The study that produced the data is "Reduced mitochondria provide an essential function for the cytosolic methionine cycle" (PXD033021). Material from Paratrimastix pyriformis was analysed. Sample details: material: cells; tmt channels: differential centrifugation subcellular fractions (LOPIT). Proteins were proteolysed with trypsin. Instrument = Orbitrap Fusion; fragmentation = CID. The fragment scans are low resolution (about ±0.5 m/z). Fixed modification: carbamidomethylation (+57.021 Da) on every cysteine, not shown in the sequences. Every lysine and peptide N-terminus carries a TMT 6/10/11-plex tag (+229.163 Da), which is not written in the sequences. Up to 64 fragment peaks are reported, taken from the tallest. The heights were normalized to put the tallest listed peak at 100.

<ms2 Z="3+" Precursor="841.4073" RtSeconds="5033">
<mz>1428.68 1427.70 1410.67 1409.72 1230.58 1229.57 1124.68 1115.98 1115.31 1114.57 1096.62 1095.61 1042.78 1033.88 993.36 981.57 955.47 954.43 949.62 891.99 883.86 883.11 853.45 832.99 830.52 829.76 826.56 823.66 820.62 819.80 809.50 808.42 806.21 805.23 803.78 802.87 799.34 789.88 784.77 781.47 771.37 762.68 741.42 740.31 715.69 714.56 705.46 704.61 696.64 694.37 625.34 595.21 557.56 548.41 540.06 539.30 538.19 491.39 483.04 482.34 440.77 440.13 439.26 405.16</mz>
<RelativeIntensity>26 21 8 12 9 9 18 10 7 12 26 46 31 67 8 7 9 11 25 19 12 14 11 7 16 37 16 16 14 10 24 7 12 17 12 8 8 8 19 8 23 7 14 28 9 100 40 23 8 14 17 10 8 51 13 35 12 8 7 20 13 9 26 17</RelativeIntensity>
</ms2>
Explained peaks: 439.26: y3 +YTR, 538.19: y4 +V, 625.34: y5 +S, 740.31: y6 +D, 853.45: y7 +L, 954.43: y8 +T, 1114.57: y9 +C, 1229.57: y10 +D, 1427.70: y12 +PT, 714.56: y12++, 771.37: y13++ +N, 694.37: b4, 809.50: b5 +D, 405.16: b5++, 440.77: b6++ +A, 981.57: b7 +T, 491.39: b7++, 1095.61: b8 +N, 548.41: b8++, 784.77: b12++, 891.99: b14++ +TL, 949.62: b15++ +D, 1042.78: b17++ +SV, 1409.72: y12-H2O, 826.56: b13-H2O++, 883.11: b14-H2O++, 781.47: a5, 440.13: y3 isotope, 741.42: y6 isotope, 1096.62: b8 isotope, 1410.67: y12-H2O isotope
Putative peptide: HQ(+0.98)VVDATNPTDCTLDSVYTR
Reliability: 95%
Alternative assignments: none found
Elemental formula: C103[13C]4H169N28[15N]O39S; Theoretical neutral mass: 2521.1958 Da; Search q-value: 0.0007; Source protein: Tenascin (PAPYR_951, A0ABQ8UT77); Taxon: Paratrimastix pyriformis; Measured neutral mass: 2521.200 Da